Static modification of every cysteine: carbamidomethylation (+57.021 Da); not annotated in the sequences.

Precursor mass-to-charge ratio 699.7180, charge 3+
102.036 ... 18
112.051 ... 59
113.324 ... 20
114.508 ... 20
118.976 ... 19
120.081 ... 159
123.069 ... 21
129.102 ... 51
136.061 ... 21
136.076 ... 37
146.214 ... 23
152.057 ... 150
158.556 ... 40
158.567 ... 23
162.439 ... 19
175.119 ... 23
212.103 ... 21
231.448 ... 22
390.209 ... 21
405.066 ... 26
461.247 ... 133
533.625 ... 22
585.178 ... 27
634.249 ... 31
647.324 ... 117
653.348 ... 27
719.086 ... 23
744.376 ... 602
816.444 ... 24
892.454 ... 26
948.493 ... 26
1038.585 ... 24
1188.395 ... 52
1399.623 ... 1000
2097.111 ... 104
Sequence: RSTIFPNMIGLTIAVHNGR - 60%
Peak assignments: y(1) (175.12), y(6) (653.35), b(7) (816.44), imm(F) (120.08)

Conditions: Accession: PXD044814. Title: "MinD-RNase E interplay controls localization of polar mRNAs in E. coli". Taxonomy: Escherichia coli. The digestion used trypsin. Instrument of acquisition: Q Exactive Plus. Note that fragments of known charge are reported as if singly charged.